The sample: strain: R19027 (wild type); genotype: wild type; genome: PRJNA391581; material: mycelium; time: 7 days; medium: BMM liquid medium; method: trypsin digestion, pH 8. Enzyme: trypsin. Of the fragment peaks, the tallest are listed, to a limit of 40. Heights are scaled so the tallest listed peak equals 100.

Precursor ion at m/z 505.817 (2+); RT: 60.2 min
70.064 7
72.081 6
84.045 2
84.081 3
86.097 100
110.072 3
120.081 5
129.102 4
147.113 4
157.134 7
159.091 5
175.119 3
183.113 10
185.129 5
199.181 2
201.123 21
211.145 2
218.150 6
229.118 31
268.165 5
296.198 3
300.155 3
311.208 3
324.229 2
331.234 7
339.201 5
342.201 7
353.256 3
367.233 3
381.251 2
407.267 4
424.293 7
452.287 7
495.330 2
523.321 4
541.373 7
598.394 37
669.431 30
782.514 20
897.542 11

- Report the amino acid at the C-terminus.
  It is lysine (K).

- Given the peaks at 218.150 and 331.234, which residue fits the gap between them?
  The difference is 113.084, which corresponds to leucine or isoleucine (L/I), residue mass 113.084.

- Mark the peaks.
  y1: 147.11
y2: 218.15
y3: 331.23
y5: 541.37
y6: 598.39
y7: 669.43
y8: 782.51
y9: 897.54
b2: 229.12
b3: 342.20
y1-18: 129.10
a2: 201.12
int(LA-28): 157.13
int(LA): 185.13
int(PL): 211.15
int(GPL): 268.17
int(DLA): 300.16
int(PLL): 324.23
int(LAGP): 339.20
int(GPLL): 381.25
imm(P): 70.06
imm(K-17): 84.08
imm(L/I): 86.10

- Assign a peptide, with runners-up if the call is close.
  LDLAGPLLAK (prob. 0.99)

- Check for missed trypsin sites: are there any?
  Missed cleavages: none.